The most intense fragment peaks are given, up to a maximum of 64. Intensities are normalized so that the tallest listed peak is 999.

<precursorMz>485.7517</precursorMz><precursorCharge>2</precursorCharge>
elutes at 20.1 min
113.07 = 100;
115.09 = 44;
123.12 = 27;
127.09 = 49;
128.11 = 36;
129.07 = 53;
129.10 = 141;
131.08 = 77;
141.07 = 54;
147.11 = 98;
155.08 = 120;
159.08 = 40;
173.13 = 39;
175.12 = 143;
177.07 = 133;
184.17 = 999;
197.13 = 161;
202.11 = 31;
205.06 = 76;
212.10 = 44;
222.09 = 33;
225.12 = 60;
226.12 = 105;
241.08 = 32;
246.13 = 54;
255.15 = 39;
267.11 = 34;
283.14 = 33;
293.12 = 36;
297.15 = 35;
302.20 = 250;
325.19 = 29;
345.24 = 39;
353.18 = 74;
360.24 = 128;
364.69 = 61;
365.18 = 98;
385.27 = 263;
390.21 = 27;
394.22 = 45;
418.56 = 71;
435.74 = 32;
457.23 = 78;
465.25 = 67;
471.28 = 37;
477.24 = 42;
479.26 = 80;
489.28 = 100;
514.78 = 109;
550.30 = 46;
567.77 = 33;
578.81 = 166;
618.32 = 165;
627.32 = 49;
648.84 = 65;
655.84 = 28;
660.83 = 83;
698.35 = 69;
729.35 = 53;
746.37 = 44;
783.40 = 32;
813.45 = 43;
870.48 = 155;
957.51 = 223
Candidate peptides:
  [-17.0265]-QLQEEGKR - high
Modifications: cyclisation to pyroglutamate on the N-terminus | Formula: C40H67N13O15 | Precursor error: +0.9 ppm | Backbone bonds with an ion: 5 of 7 | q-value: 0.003 | Protein: Copper-transporting ATPase 1 (ATP7A, Q04656) | Position in protein: 1288-1295 | Species: Homo sapiens | Neutral mass: 969.489 Da | Stretches of unproven order: Q1-L2, G6-K7
Ions assigned: 175.12: y1, 360.24: y3, 489.28: y4, 618.32: y5, 746.37: y6, 225.12: b2, 353.18: b3, 729.35: y6-NH3, 364.69: y6-H2O²⁺, 365.18: y6-NH3²⁺, 197.13: a2, 325.19: a3, 477.24: p-NH3²⁺

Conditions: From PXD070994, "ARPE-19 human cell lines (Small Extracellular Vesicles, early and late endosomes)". Source species: Homo sapiens. Sample details: strain: ARPE-19; material: late endosomes; genotype: wild type. The peptides come from proteins digested with trypsin. Mass spectrometer: Q Exactive HF.